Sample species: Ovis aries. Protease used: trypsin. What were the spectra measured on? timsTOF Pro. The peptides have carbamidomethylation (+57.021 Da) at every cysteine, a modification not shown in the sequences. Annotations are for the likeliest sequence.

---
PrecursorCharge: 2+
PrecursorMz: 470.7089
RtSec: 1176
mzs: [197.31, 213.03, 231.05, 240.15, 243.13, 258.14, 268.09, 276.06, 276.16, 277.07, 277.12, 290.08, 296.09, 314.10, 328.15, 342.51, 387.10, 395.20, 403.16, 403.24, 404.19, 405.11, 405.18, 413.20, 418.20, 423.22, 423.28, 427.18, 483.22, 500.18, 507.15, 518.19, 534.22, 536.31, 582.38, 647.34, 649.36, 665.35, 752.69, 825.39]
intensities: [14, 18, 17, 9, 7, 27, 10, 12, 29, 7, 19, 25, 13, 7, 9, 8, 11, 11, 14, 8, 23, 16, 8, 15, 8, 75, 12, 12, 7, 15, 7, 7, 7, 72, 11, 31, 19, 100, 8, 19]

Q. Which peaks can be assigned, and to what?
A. y2 +EK 276.16, y3 +F 423.22, y4 +L 536.31, y5 +E 665.35, y6 +C 825.39, b2 +N[+0.9840]C 276.06, b3 +E 405.11, b4 +L 518.19, y2-H2O 258.14, y5-H2O 647.34, y6-H2O++ 404.19, b3-H2O 387.10, b4-H2O 500.18, internal EL 243.13, internal FE 277.12, internal CE 290.08, internal CEL 403.16

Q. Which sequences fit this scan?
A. N[+0.9840]CELFEK
Chance of being right: 0.99